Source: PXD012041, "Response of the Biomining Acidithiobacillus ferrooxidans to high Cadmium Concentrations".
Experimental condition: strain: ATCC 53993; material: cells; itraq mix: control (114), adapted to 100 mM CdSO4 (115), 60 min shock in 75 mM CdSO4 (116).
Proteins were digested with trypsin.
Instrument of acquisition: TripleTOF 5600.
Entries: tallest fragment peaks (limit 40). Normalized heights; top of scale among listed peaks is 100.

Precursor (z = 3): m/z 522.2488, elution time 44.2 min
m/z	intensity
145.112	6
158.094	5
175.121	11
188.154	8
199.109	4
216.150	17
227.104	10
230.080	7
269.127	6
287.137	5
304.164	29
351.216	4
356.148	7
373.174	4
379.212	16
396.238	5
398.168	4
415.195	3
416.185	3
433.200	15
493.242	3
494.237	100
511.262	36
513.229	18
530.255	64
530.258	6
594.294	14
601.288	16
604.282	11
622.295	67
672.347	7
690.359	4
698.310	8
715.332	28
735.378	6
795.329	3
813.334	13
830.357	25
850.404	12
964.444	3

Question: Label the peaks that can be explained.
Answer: 175.12: y1; 304.16: y2; 433.20: y3; 530.26: y4; 601.29: y5; 715.33: y6; 830.36: y7; 216.15: b1; 379.21: b2; 494.24: b3; 622.30: b4; 735.38: b5; 850.40: b6; 964.44: b7; 158.09: y1-NH3; 287.14: y2-NH3; 415.20: y3-H2O; 416.19: y3-NH3; 513.23: y4-NH3; 698.31: y6-NH3; 813.33: y7-NH3; 604.28: b4-H2O; 188.15: a1; 351.22: a2; 199.11: internal-PE-CO; 227.10: internal-PE; 356.15: internal-PEE; 398.17: internal-DNAP

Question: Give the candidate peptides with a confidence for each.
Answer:
1. (+144.10)-AYDQIDNAPEER - 0.99

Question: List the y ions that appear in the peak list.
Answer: y1, y2, y3, y4, y5, y6 and y7.

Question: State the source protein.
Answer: Elongation factor Tu (tuf, A0A179BLI9), residues 46 to 57.